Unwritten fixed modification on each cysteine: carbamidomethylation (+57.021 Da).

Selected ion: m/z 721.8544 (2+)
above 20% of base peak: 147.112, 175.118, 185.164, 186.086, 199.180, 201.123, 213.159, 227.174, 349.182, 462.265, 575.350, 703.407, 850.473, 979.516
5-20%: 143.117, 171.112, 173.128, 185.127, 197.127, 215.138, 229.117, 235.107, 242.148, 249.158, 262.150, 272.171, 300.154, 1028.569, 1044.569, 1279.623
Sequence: YDGQEFQILSSR
Probability: 0.90
Modified residues: none | Chemical formula: C63H95N17O22 | Precursor error: +7.3 ppm | Explained intensity: 76% | Bonds covered: 9 of 11 | Neutral mass: 1441.694 Da
Identified fragments: 175.118 [y1], 850.473 [y7], 462.265 [y4], 979.516 [y8], 349.182 [y3], 703.407 [y6], 575.350 [y5], 201.123 [int(LS)], 199.180 [int(IL-CO)], 186.086 [int(GQ)], 227.174 [int(IL)], 173.128 [int(LS-CO)], 242.148 [int(QI)], 1279.623 [y11], 262.150 [y2]

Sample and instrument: Proteins were cut into peptides with trypsin. The experiment used Q Exactive HF as its mass spectrometer.